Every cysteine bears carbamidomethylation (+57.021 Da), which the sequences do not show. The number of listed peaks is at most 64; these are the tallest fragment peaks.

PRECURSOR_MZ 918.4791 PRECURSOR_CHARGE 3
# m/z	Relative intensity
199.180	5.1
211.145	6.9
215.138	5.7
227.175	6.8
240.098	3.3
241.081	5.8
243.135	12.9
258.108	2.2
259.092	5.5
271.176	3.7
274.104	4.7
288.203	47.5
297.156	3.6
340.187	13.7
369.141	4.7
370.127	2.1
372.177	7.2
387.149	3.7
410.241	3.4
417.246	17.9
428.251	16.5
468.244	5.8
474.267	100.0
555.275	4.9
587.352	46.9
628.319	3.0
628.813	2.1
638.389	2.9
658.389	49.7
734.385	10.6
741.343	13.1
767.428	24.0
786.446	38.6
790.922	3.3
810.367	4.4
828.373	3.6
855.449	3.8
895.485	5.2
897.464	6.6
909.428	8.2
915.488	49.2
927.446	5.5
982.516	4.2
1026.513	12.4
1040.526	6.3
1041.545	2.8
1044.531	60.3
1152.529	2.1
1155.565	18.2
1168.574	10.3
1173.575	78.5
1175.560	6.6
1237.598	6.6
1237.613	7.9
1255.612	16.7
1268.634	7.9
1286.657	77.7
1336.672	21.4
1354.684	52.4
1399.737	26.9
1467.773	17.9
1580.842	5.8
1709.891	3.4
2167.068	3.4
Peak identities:
m/z 474.27: y4
m/z 1173.58: y10
m/z 1286.66: y11
m/z 1044.53: y9
m/z 1354.68: b14
m/z 658.39: y6
m/z 915.49: y8
m/z 288.20: y2
m/z 587.35: y5
m/z 786.45: y7
m/z 1399.74: y12
m/z 767.43: b7
m/z 1336.67: b14-H2O
m/z 1155.57: y10-H2O
m/z 1467.77: b15
m/z 417.25: y3
m/z 1255.61: b13
m/z 428.25: b4
m/z 340.19: internal LEP
m/z 243.14: internal LE
m/z 1026.51: y9-H2O
m/z 734.39: b15²⁺
m/z 1168.57: b12
m/z 1237.61: b13-H2O
m/z 1268.63: y11-H2O
m/z 372.18: internal LEE
m/z 211.15: internal PL
m/z 227.18: internal IL
m/z 468.24: internal PLEGA
m/z 241.08: internal EE-H2O
m/z 1580.84: b16
m/z 215.14: internal LE-CO
m/z 259.09: internal EE
m/z 895.49: b9
m/z 199.18: internal IL-CO
m/z 555.28: internal PLEGAS
m/z 274.10: internal SGE
m/z 369.14: internal EEQ-H2O
m/z 982.52: b10
m/z 855.45: b17²⁺
m/z 271.18: y2-NH3
m/z 387.15: internal EEQ
m/z 1709.89: b17
m/z 2167.07: b21
m/z 410.24: b4-H2O
m/z 790.92: b16²⁺
m/z 240.10: internal EQ-H2O
m/z 628.32: b13²⁺
m/z 638.39: b6
m/z 258.11: internal EQ
Peptide call: GKLEPLEGASGESVILEEEQAIGELR, 99%
Modifications: none | Elemental formula: C118H197N31O44 | Monoisotopic mass: 2752.4131 Da | Explained intensity: 93% | Observed mass: 2752.415 Da

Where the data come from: This one is from Verticillium dahliae JR2. The sample: strain: JR2; material: mycelium; medium: simulated xylem medium; time: 2 days; extract: GFP pull-down eluate. The digestion used trypsin. The mass spectrometer was Q Exactive HF. Note that fragments of known charge are reported as if singly charged.